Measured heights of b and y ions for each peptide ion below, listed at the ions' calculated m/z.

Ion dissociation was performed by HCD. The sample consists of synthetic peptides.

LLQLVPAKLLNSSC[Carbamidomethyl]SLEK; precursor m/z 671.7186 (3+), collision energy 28
1446.762 <485> = y(13)
1150.577 <555> = y(10)
1037.493 <589> = y(9)
924.409 <993> = y(8)
893.990 <2871> = y(16)^2+
829.961 <3025> = y(15)^2+
810.366 <430> = y(7)
773.419 <3647> = y(14)^2+
723.885 <10000> = y(13)^2+
723.334 <494> = y(6)
675.358 <431> = y(12)^2+
639.840 <523> = y(11)^2+
567.386 <540> = b(5)
468.318 <670> = b(4)
355.234 <2527> = b(3)
227.175 <1969> = b(2)
147.113 <898> = y(1)

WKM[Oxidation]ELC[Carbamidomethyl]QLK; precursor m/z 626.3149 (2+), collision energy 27
1105.517 <714> = b(8)
1065.543 <706> = y(8)
992.433 <427> = b(7)
937.448 <10000> = y(7)
864.374 <233> = b(6)
790.413 <2676> = y(6)
704.344 <494> = b(5)
661.370 <1431> = y(5)
591.260 <367> = b(4)
553.262 <234> = b(8)^2+
548.286 <1692> = y(4)
533.275 <4504> = y(8)^2+
496.720 <353> = b(7)^2+
469.228 <105> = y(7)^2+
462.217 <795> = b(3)
432.691 <93> = b(6)^2+
388.255 <383> = y(3)
315.182 <3088> = b(2)
260.197 <831> = y(2)
147.113 <1301> = y(1)

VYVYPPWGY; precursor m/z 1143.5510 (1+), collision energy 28
1044.483 <10> = y(8)
962.477 <201> = b(8)
905.456 <226> = b(7)
782.351 <837> = y(6)
719.376 <40> = b(6)
622.324 <151> = b(5)
619.287 <10000> = y(5)
525.271 <54> = b(4)
522.235 <576> = y(4)
425.182 <82> = y(3)
362.207 <487> = b(3)
263.139 <479> = b(2)

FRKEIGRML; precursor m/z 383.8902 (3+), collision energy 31
718.392 <701> = y(6)
589.349 <2710> = y(5)
561.314 <2076> = b(4)
501.797 <701> = y(8)^2+
476.265 <10000> = y(4)
444.264 <704> = b(7)^2+
432.272 <2356> = b(3)
337.703 <351> = b(5)^2+
304.177 <1462> = b(2)
281.161 <1926> = b(4)^2+
263.142 <642> = y(2)
132.102 <1191> = y(1)

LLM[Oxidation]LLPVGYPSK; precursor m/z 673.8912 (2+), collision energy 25
1233.691 <49> = y(11)
1200.670 <18> = b(11)
1120.607 <1348> = y(10)
1113.638 <11> = b(10)
1016.585 <345> = b(9)
973.572 <1736> = y(9)
860.488 <1777> = y(8)
853.522 <57> = b(8)
796.500 <93> = b(7)
747.404 <10000> = y(7)
697.432 <51> = b(6)
650.351 <161> = y(6)
617.349 <728> = y(11)^2+
600.379 <2549> = b(5)
560.807 <1771> = y(10)^2+
551.282 <655> = y(5)
494.261 <194> = y(4)
487.295 <3569> = b(4)
487.289 <3569> = y(9)^2+
430.747 <41> = y(8)^2+
374.211 <4180> = b(3)
374.205 <4180> = y(7)^2+
331.198 <2355> = y(3)
234.145 <102> = y(2)
227.175 <1083> = b(2)
147.113 <95> = y(1)

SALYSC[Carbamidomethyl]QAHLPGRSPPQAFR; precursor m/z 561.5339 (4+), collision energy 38
986.484 <591> = y(17)^2+
904.952 <4343> = y(16)^2+
861.923 <1799> = b(16)^2+
861.436 <2595> = y(15)^2+
802.421 <964> = y(7)
781.421 <3347> = y(14)^2+
717.392 <5356> = y(13)^2+
715.389 <1279> = y(6)
681.873 <5020> = y(12)^2+
657.992 <1575> = y(17)^3+
618.336 <744> = y(5)
613.344 <3970> = y(11)^2+
603.637 <3293> = y(16)^3+
574.951 <1184> = b(16)^3+
574.627 <1484> = y(15)^3+
556.802 <10000> = y(10)^2+
521.283 <394> = y(4)
508.275 <332> = y(9)^2+
454.918 <338> = y(12)^3+
393.224 <211> = y(3)
358.198 <488> = y(6)^2+
322.187 <672> = y(2)
272.160 <1251> = b(3)
175.119 <2455> = y(1)
159.076 <3618> = b(2)

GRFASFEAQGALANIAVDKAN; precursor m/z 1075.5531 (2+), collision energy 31
1818.913 <1869> = b(18)
1703.886 <1921> = b(17)
1604.818 <3000> = b(16)
1533.781 <2666> = b(15)
1420.697 <3796> = b(14)
1355.728 <566> = y(14)
1306.654 <3679> = b(13)
1235.617 <3757> = b(12)
1156.632 <1040> = y(12)
1122.533 <4224> = b(11)
1099.611 <299> = y(11)
1051.496 <1459> = b(10)
1028.573 <734> = y(10)
1009.526 <8394> = b(20)^2+
994.474 <3752> = b(9)
974.008 <627> = b(19)^2+
915.489 <1278> = y(9)
909.960 <505> = b(18)^2+
866.416 <2448> = b(8)
852.447 <747> = b(17)^2+
844.452 <1644> = y(8)
802.913 <1211> = b(16)^2+
795.378 <3979> = b(7)
767.394 <5273> = b(15)^2+
730.409 <1490> = y(7)
710.852 <3958> = b(14)^2+
666.336 <1381> = b(6)
653.831 <2966> = b(13)^2+
618.312 <4485> = b(12)^2+
617.325 <5400> = y(6)
561.770 <3193> = b(11)^2+
546.288 <3855> = y(5)
526.251 <1104> = b(10)^2+
519.267 <911> = b(5)
447.220 <10000> = y(4)
432.235 <1584> = b(4)
361.198 <270> = b(3)
332.193 <9746> = y(3)
214.130 <1018> = b(2)
204.098 <550> = y(2)
133.061 <238> = y(1)

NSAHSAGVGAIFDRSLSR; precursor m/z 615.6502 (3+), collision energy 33
1121.606 <58> = y(10)
965.480 <64> = b(11)
865.950 <181> = y(17)^2+
852.396 <172> = b(10)
822.434 <1118> = y(16)^2+
786.916 <3826> = y(15)^2+
781.359 <134> = b(9)
724.337 <133> = b(8)
718.386 <10000> = y(14)^2+
692.342 <38> = b(14)^2+
674.870 <3445> = y(13)^2+
639.352 <1964> = y(12)^2+
625.269 <129> = b(7)
618.368 <556> = y(5)
610.841 <362> = y(11)^2+
568.247 <61> = b(6)
561.307 <627> = y(10)^2+
532.796 <115> = y(9)^2+
497.277 <55> = y(8)^2+
497.210 <412> = b(5)
462.267 <348> = y(4)
440.735 <64> = y(7)^2+
410.178 <620> = b(4)
391.183 <43> = b(9)^2+
375.235 <36> = y(3)
309.688 <1038> = y(5)^2+
273.119 <456> = b(3)
262.151 <52> = y(2)
202.082 <962> = b(2)
175.119 <523> = y(1)

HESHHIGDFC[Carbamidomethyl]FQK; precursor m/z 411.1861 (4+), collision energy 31
913.391 <244> = b(8)
741.343 <116> = b(6)
628.259 <1373> = b(5)
610.749 <90> = b(10)^2+
582.270 <1235> = y(4)
530.733 <1772> = b(9)^2+
491.200 <2086> = b(4)
457.199 <10000> = b(8)^2+
422.240 <2966> = y(3)
399.686 <1060> = b(7)^2+
371.175 <1451> = b(6)^2+
354.141 <229> = b(3)
314.633 <3696> = b(5)^2+
305.135 <283> = b(8)^3+
291.639 <110> = y(4)^2+
275.171 <745> = y(2)
267.109 <1285> = b(2)
211.624 <125> = y(3)^2+
147.113 <943> = y(1)